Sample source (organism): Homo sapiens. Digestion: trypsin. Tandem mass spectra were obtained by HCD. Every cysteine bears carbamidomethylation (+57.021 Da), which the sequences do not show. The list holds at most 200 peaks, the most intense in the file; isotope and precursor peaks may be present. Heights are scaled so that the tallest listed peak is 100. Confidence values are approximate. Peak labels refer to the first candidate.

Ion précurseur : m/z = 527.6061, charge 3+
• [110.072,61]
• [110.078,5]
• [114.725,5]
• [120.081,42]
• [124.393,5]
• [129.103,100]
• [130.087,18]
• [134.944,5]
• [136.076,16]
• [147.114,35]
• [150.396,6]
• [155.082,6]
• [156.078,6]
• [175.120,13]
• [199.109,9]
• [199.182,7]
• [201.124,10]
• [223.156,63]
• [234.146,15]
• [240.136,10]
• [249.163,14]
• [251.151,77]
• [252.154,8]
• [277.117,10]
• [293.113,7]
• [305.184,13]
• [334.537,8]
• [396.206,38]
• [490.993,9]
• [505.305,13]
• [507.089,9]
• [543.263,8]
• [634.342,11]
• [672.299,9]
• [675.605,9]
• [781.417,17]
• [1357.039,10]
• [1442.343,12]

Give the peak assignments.
147.114 → y1
234.146 → y2
305.184 → y3
505.305 → y5
634.342 → y6
781.417 → y7
251.151 → b2
543.263 → b4
672.299 → b5
129.103 → y1-H2O
130.087 → y1-NH3
201.124 → y4-NH3 2+
396.206 → b3-H2O
223.156 → a2
277.117 → int(FE)
293.113 → int(YE)
110.072 → H immonium
120.081 → F immonium
136.076 → Y immonium
252.154 → b2 isotope

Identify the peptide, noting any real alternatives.
HLYEEKFESIASK, 99%

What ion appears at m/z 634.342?
At m/z 634.342: y6, corresponding to the last 6 residues (ESIASK), charge 1+.

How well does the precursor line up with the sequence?
Calculation gives m/z 527.6034, hence an error of +5.2 ppm.

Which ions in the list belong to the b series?
b2, b4 and b5.

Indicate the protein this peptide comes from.
Histone-lysine N-methyltransferase SETD2 (SETD2, Q9BYW2), residues 1111 to 1123.